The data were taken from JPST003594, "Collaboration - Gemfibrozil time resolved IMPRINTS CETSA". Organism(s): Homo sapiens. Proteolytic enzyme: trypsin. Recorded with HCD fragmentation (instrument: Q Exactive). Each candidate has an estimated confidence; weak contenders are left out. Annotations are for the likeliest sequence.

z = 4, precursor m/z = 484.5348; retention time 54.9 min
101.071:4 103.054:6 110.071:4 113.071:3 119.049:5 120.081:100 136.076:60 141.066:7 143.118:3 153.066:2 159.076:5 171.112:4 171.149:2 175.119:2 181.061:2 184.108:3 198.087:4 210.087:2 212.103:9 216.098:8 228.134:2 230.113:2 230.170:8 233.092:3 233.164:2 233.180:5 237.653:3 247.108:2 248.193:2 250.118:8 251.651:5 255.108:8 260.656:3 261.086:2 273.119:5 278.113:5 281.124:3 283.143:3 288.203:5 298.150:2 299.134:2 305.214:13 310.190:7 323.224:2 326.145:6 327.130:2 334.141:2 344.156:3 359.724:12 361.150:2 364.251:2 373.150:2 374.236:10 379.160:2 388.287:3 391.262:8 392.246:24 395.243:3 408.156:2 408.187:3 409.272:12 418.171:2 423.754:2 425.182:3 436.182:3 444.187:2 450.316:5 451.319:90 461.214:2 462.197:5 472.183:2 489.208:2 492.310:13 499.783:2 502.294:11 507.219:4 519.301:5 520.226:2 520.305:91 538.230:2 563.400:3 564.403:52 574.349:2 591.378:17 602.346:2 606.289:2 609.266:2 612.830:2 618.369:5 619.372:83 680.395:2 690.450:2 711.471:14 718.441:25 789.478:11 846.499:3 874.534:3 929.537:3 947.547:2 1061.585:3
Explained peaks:
y1	451.319
y2	564.403
y3	711.471
y4	874.534
b1	392.246
b2	520.305
b3	619.372
b4	718.441
b5	789.478
b6	846.499
b7	947.547
b8	1061.585
b2-H2O	502.294
b3-NH3	602.346
b7-H2O	929.537
a1	364.251
a2	492.310
a3	591.378
a4	690.450
int GT-H2O	141.066
int VA-CO	143.118
int GT	159.076
int VA	171.112
int TN-H2O	198.087
int AGT-H2O	212.103
int TN	216.098
int QV	228.134
int AGT	230.113
int NY-CO	250.118
int GTN-H2O	255.108
int GTN	273.119
int NY	278.113
int AGTN	344.156
int TNY-H2O	361.150
int TNY	379.160
int NYF	425.182
int GTNY	436.182
immonium Q	101.071
immonium F	120.081
immonium Y	136.076
cleaved tag	305.214
Candidates: {"[TMTpro]-SQVVAGTNYFIK[TMTpro]": "99%"}
Molecular formula: C77[13C]14H145N17[15N]4O24
Explained intensity: 78%
Precursor neutral mass: 1934.110 Da
Order taken from the database: none